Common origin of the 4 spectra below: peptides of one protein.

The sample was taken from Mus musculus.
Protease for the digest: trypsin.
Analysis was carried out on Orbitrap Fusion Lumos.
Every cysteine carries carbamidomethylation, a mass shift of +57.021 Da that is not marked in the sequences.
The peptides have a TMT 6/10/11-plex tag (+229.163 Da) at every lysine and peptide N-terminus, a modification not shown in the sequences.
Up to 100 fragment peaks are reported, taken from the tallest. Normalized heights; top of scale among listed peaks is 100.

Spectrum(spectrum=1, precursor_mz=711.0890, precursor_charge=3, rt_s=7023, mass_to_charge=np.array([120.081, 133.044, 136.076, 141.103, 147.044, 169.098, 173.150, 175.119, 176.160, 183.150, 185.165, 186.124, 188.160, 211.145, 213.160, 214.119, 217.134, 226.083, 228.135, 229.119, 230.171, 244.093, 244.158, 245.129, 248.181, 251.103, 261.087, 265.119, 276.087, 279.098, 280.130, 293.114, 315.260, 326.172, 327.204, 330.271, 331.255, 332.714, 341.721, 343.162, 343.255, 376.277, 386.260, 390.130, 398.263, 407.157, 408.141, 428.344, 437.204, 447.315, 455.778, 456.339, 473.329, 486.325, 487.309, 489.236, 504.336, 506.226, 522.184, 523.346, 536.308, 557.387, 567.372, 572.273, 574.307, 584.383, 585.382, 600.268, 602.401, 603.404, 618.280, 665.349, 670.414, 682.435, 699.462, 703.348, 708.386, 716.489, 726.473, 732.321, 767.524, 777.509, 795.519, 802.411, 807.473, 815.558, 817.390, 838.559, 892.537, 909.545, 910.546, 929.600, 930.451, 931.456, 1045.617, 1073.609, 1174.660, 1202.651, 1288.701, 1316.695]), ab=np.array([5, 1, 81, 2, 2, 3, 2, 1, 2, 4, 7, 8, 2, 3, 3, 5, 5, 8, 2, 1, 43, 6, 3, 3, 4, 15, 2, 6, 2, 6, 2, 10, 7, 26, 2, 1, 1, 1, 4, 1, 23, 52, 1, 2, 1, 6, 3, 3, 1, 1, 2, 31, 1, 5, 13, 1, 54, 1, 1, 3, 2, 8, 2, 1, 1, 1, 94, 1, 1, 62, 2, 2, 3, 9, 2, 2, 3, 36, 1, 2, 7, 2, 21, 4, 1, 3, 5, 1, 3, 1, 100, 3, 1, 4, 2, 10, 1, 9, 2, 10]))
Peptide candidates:
  LIEPLDYENVIVQK | 99%
Interpreted peaks: imm Y 136.08 | int PL-28 183.15 | int VI-28 185.17 | int NV-28 186.12 | int PL 211.15 | int VI 213.16 | int NV 214.12 | int EN-18 226.08 | int VQ 228.14 | int LD 229.12 | tag ion 230.17 | int EN 244.09 | y2-17^2 244.16 | int DY-28 251.10 | int YE-28 265.12 | int DY 279.10 | int YE 293.11 | a1 315.26 | int PLD 326.17 | int NVI 327.20 | int ENV 343.16 | b1 343.26 | y1 376.28 | int DYE-18 390.13 | int YEN 407.16 | int DYE 408.14 | a2 428.34 | b2 456.34 | y2-18 486.33 | y2-17 487.31 | int PLDY 489.24 | y2 504.34 | int YENV 506.23 | int DYEN 522.18 | a3 557.39 | b3-18 567.37 | b3 585.38 | y3 603.40 | int PLDYE 618.28 | b4 682.44 | y4-17 699.46 | y4 716.49 | int PLDYEN 732.32 | a5 767.52 | b5-18 777.51 | b5 795.52 | y5 815.56 | b6-18 892.54 | b6 910.55 | y6 929.60 | a7 1045.62 | b7 1073.61 | a8 1174.66 | b8 1202.65 | a9 1288.70 | b9 1316.70

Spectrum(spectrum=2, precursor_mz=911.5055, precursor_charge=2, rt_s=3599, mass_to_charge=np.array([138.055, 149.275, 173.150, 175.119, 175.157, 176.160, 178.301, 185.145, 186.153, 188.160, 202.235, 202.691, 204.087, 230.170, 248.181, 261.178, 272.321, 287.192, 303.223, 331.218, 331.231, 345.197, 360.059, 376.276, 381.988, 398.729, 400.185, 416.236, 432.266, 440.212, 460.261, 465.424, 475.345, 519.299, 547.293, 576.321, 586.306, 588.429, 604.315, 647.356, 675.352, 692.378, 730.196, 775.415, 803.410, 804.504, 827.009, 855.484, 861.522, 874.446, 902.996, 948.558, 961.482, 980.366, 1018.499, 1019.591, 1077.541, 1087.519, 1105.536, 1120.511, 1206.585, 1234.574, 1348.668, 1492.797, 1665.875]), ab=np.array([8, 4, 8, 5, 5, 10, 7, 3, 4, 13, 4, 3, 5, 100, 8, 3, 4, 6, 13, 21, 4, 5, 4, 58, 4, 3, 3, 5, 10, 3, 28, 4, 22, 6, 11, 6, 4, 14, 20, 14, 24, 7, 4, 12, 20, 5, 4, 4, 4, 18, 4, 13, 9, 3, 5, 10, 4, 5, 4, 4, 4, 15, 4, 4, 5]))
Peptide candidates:
  TESGAQASGSELVK | 99%
Interpreted peaks: tag ion 230.17 | a1 303.22 | b1 331.22 | y1 376.28 | a2 432.27 | b2 460.26 | y2 475.35 | a3 519.30 | b3 547.29 | a4 576.32 | b4-18 586.31 | y3 588.43 | b4 604.32 | a5 647.36 | b5 675.35 | a6 775.42 | b6 803.41 | y5 804.50 | y6 861.52 | b7 874.45 | p-17^2 903.00 | y7 948.56 | b8 961.48 | b9 1018.50 | y8 1019.59 | a10 1077.54 | b10-18 1087.52 | b10 1105.54 | a11 1206.59 | b11 1234.57

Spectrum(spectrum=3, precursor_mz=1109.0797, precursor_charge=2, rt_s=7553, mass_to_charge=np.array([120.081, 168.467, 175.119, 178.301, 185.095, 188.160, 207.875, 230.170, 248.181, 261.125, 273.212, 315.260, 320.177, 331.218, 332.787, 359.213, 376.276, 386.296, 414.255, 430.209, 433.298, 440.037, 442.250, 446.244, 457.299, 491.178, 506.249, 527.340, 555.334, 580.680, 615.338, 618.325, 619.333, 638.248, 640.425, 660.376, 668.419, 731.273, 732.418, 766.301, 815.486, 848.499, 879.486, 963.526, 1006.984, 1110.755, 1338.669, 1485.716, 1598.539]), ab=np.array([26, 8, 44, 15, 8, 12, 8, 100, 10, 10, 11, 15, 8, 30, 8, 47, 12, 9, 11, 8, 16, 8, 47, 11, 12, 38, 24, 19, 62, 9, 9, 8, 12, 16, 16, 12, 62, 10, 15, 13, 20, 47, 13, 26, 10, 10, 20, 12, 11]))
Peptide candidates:
  EM(ox)LLFPYDDFQTAILR | 99%
Interpreted peaks: imm F 120.08 | y1 175.12 | tag ion 230.17 | a1 331.22 | b1 359.21 | b2-64 442.25 | int PYDD 491.18 | b2 506.25 | b3-64 555.33 | b3 619.33 | int PYDDF 638.25 | b4-64 668.42 | b4 732.42 | int PYDDFQ 766.30 | b5-64 815.49 | y7 848.50 | b5 879.49 | y8 963.53 | y11 1338.67

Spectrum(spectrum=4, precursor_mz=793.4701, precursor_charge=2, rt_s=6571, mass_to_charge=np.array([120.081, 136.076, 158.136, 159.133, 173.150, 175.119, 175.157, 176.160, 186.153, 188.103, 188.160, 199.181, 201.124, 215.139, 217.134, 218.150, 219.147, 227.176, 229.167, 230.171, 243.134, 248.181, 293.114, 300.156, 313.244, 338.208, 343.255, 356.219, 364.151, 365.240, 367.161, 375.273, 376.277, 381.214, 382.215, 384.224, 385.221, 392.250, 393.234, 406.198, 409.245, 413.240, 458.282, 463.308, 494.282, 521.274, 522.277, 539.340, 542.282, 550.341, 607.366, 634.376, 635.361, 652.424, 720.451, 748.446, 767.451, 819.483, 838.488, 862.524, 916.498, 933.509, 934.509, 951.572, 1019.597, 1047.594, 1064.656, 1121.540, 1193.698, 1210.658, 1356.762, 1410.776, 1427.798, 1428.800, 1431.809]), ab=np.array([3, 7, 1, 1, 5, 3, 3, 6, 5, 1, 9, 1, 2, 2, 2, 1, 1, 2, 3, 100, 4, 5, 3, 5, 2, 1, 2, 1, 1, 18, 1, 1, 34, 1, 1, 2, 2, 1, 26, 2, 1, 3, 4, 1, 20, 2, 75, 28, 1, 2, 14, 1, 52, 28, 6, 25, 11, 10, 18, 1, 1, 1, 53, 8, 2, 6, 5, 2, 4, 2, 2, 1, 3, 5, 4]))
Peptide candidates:
  YELIADIYK | 99%
Interpreted peaks: imm Y 136.08 | int LI-28 199.18 | int EL-28 215.14 | int LI 227.18 | tag ion 230.17 | int EL 243.13 | int IAD 300.16 | int ELI-18 338.21 | int ELI 356.22 | a1 365.24 | y1 376.28 | b1 393.23 | int LIAD 413.24 | a2 494.28 | b2 522.28 | y2 539.34 | a3 607.37 | b3 635.36 | y3 652.42 | a4 720.45 | b4 748.45 | y4 767.45 | b5 819.48 | y5 838.49 | b6-18 916.50 | b6 934.51 | y6 951.57 | a7 1019.60 | b7 1047.59 | y7 1064.66 | y8 1193.70 | b8 1210.66

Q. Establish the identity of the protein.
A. Dedicator of cytokinesis protein 9 (Dock9, Q8BIK4).